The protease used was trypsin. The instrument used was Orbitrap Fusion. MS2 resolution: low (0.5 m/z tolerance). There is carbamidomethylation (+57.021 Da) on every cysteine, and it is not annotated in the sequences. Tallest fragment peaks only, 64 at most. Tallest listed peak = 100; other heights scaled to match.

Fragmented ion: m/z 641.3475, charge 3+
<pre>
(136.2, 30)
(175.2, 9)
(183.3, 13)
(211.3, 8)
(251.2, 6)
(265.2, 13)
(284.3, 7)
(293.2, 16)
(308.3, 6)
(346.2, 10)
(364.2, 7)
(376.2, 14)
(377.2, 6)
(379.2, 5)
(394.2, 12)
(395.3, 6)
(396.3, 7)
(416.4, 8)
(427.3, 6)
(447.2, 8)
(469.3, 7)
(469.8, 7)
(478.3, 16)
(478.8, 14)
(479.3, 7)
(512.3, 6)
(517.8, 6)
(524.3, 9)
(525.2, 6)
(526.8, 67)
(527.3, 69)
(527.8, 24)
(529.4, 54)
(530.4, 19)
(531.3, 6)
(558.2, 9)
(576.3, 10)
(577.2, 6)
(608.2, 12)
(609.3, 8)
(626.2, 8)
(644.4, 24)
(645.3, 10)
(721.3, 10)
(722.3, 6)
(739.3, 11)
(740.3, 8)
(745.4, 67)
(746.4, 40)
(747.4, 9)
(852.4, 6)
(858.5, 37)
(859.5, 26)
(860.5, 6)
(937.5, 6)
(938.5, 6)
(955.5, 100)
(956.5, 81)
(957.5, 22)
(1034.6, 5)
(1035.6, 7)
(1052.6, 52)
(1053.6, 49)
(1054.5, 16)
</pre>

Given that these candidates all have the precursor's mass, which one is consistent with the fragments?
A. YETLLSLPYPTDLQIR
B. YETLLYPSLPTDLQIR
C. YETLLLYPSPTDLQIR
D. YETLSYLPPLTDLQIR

D, i.e. YETLSYLPPLTDLQIR. Matched b and y ions per candidate: 9 for A, 10 for B, 8 for C and 13 for D.

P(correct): 0.99
Fragment assignments: 136.2 -> Imm-Y, 175.2 -> y1, 265.2 -> y4(2+) or a2, 293.2 -> b2, 376.2 -> b3-H2O, 394.2 -> b3, 416.4 -> y3, 469.3 -> y8-H2O(2+), 478.3 -> y8(2+), 512.3 -> y4-NH3, 517.8 -> y9-H2O(2+), 527.3 -> y9(2+), 529.4 -> y4, 530.4 -> y4 iso1, 576.3 -> b5-H2O, 644.4 -> y5, 645.3 -> y5 iso1, 739.3 -> b6-H2O, 745.4 -> y6, 746.4 -> y6 iso1, 852.4 -> b7-H2O, 858.5 -> y7, 859.5 -> y7 iso1, 938.5 -> y8-NH3, 955.5 -> y8, 1034.6 -> y9-H2O, 1035.6 -> y9-NH3, 1052.6 -> y9